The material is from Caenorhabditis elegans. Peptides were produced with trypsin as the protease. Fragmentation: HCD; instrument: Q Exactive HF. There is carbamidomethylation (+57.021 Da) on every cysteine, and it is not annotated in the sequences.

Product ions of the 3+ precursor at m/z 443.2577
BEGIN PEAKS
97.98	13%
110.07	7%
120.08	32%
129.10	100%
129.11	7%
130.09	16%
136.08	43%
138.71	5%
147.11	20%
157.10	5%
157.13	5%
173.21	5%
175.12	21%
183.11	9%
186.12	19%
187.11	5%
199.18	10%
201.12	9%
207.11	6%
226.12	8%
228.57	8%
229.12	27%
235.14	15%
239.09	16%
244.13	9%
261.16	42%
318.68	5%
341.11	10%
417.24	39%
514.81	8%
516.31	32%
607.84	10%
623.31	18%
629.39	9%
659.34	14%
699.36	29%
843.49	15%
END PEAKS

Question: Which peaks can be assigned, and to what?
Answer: 147.11 [y1 +K], 261.16 [y2 +N], 417.24 [y4 +GV], 516.31 [y5 +V], 843.49 [y8 +DVI], 514.81 [y10^2+ +GK], 607.84 [y12^2+ +DA], 229.12 [b2 +ID], 699.36 [b7], 129.10 [y1-H2O], 130.09 [y1-NH3], 244.13 [y2-NH3], 201.12 [a2], 157.10 [int(VG)], 186.12 [int(GK)]

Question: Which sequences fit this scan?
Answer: {"IDAGKDVIVGVNK": "firm, 99%"}